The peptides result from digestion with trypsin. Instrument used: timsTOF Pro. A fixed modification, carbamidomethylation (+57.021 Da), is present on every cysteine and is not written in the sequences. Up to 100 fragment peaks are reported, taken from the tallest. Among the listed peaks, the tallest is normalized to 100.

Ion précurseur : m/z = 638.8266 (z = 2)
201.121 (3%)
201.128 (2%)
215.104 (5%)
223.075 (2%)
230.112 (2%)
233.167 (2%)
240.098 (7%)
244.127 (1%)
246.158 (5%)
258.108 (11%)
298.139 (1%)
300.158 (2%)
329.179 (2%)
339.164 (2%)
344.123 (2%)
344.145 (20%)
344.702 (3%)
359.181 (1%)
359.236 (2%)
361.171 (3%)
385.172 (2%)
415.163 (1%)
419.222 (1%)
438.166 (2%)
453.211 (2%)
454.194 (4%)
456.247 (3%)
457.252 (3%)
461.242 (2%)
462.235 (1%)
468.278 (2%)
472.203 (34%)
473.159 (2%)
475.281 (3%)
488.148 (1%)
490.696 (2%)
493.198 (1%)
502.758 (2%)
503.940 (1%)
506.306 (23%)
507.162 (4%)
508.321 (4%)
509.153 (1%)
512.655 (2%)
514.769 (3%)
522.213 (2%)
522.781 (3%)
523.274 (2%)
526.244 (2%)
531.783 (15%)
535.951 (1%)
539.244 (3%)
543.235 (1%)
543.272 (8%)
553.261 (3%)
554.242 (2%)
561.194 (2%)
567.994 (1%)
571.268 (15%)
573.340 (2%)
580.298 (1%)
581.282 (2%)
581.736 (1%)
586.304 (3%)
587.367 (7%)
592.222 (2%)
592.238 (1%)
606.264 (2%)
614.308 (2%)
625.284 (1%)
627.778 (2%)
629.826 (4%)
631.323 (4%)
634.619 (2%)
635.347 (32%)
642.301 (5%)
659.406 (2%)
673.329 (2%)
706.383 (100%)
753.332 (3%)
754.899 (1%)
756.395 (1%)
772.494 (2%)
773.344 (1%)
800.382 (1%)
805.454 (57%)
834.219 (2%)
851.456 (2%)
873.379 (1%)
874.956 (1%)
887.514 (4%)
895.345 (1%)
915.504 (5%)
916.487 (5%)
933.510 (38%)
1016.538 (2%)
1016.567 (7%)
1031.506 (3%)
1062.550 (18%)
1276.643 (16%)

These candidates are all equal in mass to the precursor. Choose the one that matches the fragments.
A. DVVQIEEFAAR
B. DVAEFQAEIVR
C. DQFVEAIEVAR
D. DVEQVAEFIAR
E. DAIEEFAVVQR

DVEQVAEFIAR, option D. Compare the matched b and y ions: 5 for A, 3 for B, 2 for C, 15 for D and 1 for E.

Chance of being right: 0.99
Ion assignments: b2 = 215.10 | int(EQ-CO) = 230.11 | int(EQ-H2O) = 240.10 | y2 = 246.16 | int(EQ) = 258.11 | b3 = 344.15 | y3 = 359.24 | b4-H2O = 454.19 | int(VEQV) = 456.25 | b4 = 472.20 | y4 = 506.31 | y9-H2O^2 = 522.78 | y9-NH3^2 = 523.27 | y9^2 = 531.78 | a5 = 543.27 | b5-H2O = 553.26 | b5-NH3 = 554.24 | b5 = 571.27 | a6 = 614.31 | b6-NH3 = 625.28 | p-H2O^2 = 629.83 | y5 = 635.35 | b6 = 642.30 | y6 = 706.38 | b7-H2O = 753.33 | y7 = 805.45 | y8-H2O = 915.50 | y8-NH3 = 916.49 | y8 = 933.51 | b9 = 1031.51 | y9 = 1062.55 | p = 1276.64